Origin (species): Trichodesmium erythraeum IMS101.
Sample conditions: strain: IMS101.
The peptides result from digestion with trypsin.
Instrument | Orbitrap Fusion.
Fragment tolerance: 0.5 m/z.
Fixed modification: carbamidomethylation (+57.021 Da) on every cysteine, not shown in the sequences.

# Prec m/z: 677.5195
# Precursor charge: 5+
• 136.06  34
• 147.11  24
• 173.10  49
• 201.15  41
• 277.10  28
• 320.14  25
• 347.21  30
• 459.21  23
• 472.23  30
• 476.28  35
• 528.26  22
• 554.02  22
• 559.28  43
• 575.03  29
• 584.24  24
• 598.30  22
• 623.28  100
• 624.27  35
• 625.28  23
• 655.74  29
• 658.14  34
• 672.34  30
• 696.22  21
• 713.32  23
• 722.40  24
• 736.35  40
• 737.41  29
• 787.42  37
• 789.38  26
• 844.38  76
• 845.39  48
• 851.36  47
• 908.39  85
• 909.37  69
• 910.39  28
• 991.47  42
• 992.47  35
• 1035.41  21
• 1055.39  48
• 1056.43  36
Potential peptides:
* LSTAIARPETQVHTHM[+15.9949]CYSEFGDIM[+15.9949]ESIK (90%)
Chemical formula: C144H227N39O49S3
Theoretical neutral mass: 3382.5632 Da
Mass error: -0.6 ppm
Cleavages seen: 10 of 28
Organism: Trichodesmium erythraeum
Measured neutral mass: 3382.561 Da
Order not shown by the fragments: L1-S2, T3-R7, P8-E20, S27-I28
Annotation: 136.06: immonium Y | 147.11: y1 | 173.10: a2 | 201.15: b2 | 347.21: y3 | 459.21: y4-17 | 476.28: y4 | 528.26: y9^2+ | 623.28: y5 | 624.27: y5 iso1 | 713.32: b7 | 736.35: y6 | 851.36: y7 | 908.39: y8 | 1055.39: y9 | 1056.43: y9 iso1